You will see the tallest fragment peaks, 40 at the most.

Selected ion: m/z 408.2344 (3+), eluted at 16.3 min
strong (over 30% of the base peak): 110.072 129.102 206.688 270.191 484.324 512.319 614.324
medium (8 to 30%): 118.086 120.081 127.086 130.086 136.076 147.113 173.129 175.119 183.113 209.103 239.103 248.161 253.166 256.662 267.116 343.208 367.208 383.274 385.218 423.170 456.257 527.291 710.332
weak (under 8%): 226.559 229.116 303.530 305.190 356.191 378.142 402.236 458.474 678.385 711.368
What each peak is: 147.113: y1, 248.161: y2, 385.218: y3, 456.257: y4, 527.291: y5, 614.324: y6, 711.368: y7, 356.191: y7(2+), 270.191: b2, 383.274: b3, 512.319: b4, 256.662: b4(2+), 305.190: b5(2+), 129.102: y1-18, 130.086: y1-17, 367.208: y3-18, 253.166: b2-17, 127.086: b2-17(2+), 678.385: b6-18, 484.324: a4, 402.236: prec-18(3+), 209.103: internal AH, 110.072: immonium H
Interpretation: IRLEPSAAHTK
Assignment confidence: 0.99
Modified residues: none | Calculated monoisotopic mass: 1221.6830 Da | Error: -1.3 ppm | Share of listed intensity explained: 63% | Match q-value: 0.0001 | Protein: 8-amino-7-ketopelargonate synthase (PFDSM3638_01260, A0A5C0XNH4) | Position in protein: 364-374 | Measured neutral mass: 1221.681 Da | Order not fixed by the main ion series: I1-R2

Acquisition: Species sampled: Pyrococcus furiosus. The sample: material: His-tag affinity eluate from cell lysate; genotype: His-tagged rpoD (RNA polymerase subunit D); treatment: pulldown bait: His-tagged RNA polymerase; time: 12 hours growth; medium: half-strength SME with yeast extract, peptone, pyruvate; setting: 95 °C, anaerobic. The digesting enzyme was trypsin. Analysis was carried out on Q Exactive HF.